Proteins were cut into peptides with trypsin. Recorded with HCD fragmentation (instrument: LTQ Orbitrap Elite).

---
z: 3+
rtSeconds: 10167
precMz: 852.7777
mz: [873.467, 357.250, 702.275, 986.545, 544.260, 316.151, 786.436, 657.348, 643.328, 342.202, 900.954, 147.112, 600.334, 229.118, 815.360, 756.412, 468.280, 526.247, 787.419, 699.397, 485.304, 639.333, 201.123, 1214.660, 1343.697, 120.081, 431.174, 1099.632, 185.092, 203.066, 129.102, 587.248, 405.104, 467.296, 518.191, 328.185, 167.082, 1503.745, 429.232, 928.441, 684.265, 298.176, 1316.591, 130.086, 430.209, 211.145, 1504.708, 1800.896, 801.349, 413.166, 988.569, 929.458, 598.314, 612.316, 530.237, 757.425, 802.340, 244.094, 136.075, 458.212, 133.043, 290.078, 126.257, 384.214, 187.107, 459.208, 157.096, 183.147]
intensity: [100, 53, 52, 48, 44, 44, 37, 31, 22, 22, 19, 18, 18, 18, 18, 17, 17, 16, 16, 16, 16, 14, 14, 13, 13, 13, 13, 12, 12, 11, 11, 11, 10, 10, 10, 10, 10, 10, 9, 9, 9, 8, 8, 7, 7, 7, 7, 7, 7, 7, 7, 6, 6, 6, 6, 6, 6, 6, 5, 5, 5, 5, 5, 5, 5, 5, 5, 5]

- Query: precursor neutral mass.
  2555.311 Da, obtained as 3 × (m/z − 1.00728).

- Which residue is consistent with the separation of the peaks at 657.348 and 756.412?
  Here the gap is 99.064, a match for valine (V) with its residue mass of 99.068.

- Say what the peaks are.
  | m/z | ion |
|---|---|
| 873.47 | y8+ |
| 357.25 | y3+ |
| 702.28 | int PSLC(cam)ED |
| 986.55 | y9+ |
| 544.26 | b5+ |
| 316.15 | b3+ |
| 786.44 | y7+ |
| 657.35 | b6+ |
| 342.20 | int DLI |
| 900.95 | y16++ |
| 147.11 | y1+ |
| 600.33 | y5+ |
| 229.12 | int DL |
| 756.41 | b7+ |
| 468.28 | y4-NH3+ |
| 526.25 | b5-H2O+ |
| 699.40 | y6+ |
| 485.30 | y4+ |
| 639.33 | b6-H2O+ |
| 201.12 | int SL |
| 1214.66 | y11+ |
| 1343.70 | y12+ |
| 1099.63 | y10+ |
| 185.09 | int PS |
| 203.07 | b2+ |
| 129.10 | y1-H2O+ |
| 587.25 | int PSLC(cam)E |
| 405.10 | int C(cam)ED |
| 467.30 | y4-H2O+ |
| 518.19 | int LC(cam)ED |
| 328.19 | int DLV |
| 167.08 | int PS-H2O |
| 1503.75 | y13+ |
| 429.23 | b4+ |
| 298.18 | int PSL |
| 130.09 | y1-NH3+ |
| 211.15 | int PL |
| 1800.90 | y16+ |
| 244.09 | int DQ |
| 133.04 | imm(C(cam)) |
| 290.08 | int C(cam)E |
| 187.11 | int SV |
| 157.10 | int PS-CO |
| 183.15 | int PL-CO |

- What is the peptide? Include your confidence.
  SDLIDLVPSLC(cam)EDLLSSVDQPLK 99%